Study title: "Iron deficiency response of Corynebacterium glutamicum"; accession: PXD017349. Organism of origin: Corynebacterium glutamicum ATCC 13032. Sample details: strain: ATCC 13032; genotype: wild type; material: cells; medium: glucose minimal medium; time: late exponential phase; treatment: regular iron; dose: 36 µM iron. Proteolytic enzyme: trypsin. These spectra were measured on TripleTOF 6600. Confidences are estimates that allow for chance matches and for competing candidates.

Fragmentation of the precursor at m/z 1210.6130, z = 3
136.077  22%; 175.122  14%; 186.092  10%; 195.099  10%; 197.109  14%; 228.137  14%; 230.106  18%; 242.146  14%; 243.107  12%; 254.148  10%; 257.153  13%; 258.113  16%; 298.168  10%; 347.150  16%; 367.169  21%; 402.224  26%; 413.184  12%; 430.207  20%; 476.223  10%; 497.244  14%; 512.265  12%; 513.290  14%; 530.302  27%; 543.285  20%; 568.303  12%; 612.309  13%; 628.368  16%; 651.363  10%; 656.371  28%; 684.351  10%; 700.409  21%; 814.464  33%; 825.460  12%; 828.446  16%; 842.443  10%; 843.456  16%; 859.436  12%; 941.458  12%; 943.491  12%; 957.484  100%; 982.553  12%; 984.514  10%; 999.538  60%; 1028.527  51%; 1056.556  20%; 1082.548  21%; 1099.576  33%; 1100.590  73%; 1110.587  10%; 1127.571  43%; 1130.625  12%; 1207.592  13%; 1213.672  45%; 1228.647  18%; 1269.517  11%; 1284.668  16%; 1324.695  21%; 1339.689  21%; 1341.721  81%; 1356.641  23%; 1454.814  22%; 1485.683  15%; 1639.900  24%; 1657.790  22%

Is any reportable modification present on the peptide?
Nope.

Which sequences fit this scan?
1) RGSEILWDAVTQEGDGYINALGALTGNQAVQQVR, probability 99%

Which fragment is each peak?
immonium Y 136.077
y1 175.122
internal IN 228.137
b4-NH3 413.184
b4 430.207
y4 530.302
b5 543.285
b6 656.371
y6 700.409
a7 814.464
b7 842.443
b8 957.484
y9 999.538
b9 1028.527
y10 1100.590
b10 1127.571
y11 1213.672
b11 1228.647
y13-NH3 1324.695
b12-NH3 1339.689
y13 1341.721
y14 1454.814
y16 1639.900
b15 1657.790

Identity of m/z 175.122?
The peak at m/z 175.122 belongs to y1, i.e. the last residue (R), charge 1+.

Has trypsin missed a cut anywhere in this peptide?
Yes; the enzyme missed 1, after R1.

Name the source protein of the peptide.
Isocitrate lyase (aceA, P42449), residues 51 to 84.